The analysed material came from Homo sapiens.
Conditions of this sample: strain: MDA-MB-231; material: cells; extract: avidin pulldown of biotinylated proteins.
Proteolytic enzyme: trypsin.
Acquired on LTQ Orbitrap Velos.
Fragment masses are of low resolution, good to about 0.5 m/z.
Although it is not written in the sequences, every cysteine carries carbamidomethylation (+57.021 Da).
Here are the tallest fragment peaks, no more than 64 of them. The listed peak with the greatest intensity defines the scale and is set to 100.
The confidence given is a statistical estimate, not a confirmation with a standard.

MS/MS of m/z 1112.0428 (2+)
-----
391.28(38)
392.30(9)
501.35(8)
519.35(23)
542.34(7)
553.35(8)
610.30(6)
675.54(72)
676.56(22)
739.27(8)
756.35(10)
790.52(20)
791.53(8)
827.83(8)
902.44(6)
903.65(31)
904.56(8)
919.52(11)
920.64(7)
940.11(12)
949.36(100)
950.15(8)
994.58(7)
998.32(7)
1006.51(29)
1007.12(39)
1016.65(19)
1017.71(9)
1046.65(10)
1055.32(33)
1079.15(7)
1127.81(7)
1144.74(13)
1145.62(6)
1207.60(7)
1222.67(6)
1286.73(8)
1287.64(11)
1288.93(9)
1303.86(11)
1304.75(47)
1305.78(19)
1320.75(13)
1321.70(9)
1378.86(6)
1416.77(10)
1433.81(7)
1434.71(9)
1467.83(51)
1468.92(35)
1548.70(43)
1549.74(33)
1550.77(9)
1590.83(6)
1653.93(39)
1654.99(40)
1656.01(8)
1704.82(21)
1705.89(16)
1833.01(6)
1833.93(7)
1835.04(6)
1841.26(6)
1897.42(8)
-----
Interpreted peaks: 391.28 -> y3 | 392.30 -> y3 iso1 | 501.35 -> y4-H2O | 519.35 -> y4 | 542.34 -> a5 | 553.35 -> b5-NH3 | 675.54 -> y6 | 676.56 -> y6 iso1 | 739.27 -> b6-NH3 | 756.35 -> b6 | 790.52 -> y7 | 791.53 -> y7 iso1 | 827.83 -> y13 2+ | 902.44 -> b7-NH3 | 903.65 -> y8 | 904.56 -> y8 iso1 | 919.52 -> b7 | 940.11 -> y15-H2O 2+ | 949.36 -> y15 2+ | 1006.51 -> y16 2+ | 1016.65 -> y9 | 1017.71 -> y9 iso1 | 1055.32 -> y17 2+ | 1127.81 -> y10-NH3 | 1144.74 -> y10 | 1145.62 -> y10 iso1 | 1207.60 -> b9 | 1286.73 -> y11-H2O | 1287.64 -> y11-NH3 | 1304.75 -> y11 | 1305.78 -> y11 iso1 | 1320.75 -> b10 | 1321.70 -> b10 iso1 | 1416.77 -> b11-NH3 | 1433.81 -> b11 | 1467.83 -> y12 | 1468.92 -> y12 iso1 | 1548.70 -> b12 | 1549.74 -> b12 iso1 | 1653.93 -> y13 | 1654.99 -> y13 iso1 | 1704.82 -> b14 | 1705.89 -> b14 iso1 | 1833.01 -> b15 | 1833.93 -> b15 iso1
Call: NPN[+0.9840]GWWYCQILDGVKPFK
Confidence in the match: 98%
Other contenders: n/a
Modifications: deamidation on N3; Formula: C105H147N25O27S; Share of listed intensity explained: 84%; Bonds covered: 13 of 17; Protein's organism: Homo sapiens